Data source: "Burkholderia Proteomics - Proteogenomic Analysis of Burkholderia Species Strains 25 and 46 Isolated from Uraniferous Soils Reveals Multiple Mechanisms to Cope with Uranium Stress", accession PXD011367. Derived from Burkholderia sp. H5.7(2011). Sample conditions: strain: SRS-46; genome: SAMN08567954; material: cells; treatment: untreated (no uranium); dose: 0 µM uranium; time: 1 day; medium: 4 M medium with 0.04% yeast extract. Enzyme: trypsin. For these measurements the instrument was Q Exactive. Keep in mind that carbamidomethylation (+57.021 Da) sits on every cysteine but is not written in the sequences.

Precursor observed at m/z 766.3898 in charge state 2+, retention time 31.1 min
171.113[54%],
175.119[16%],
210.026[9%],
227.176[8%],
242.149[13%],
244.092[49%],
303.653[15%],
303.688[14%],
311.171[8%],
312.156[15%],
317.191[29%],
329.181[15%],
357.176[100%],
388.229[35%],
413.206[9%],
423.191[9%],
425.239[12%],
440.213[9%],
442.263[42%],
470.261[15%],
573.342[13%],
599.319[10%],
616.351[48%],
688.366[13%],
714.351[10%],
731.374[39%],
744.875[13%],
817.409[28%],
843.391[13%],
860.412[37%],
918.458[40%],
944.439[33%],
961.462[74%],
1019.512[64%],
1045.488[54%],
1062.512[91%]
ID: LGADLTTEDGK(carb)AAAR (prob. 0.90)
Chemical formula: C62H106N20O25 | Precursor mass error: +0.8 ppm | Explained intensity: 74%
Ions assigned:
  175.119 y1 +R
  317.191 y3 +AA
  388.229 y4 +A
  616.351 y6 +GK(carb)
  731.374 y7 +D
  860.412 y8 +E
  961.462 y9 +T
  1062.512 y10 +T
  171.113 b2 +LG
  242.149 b3 +A
  357.176 b4 +D
  470.261 b5 +L
  599.319 y6-NH3
  714.351 y7-NH3
  843.391 y8-NH3
  944.439 y9-NH3
  1045.488 y10-NH3
  329.181 a4
  442.263 a5
  244.092 internal GAD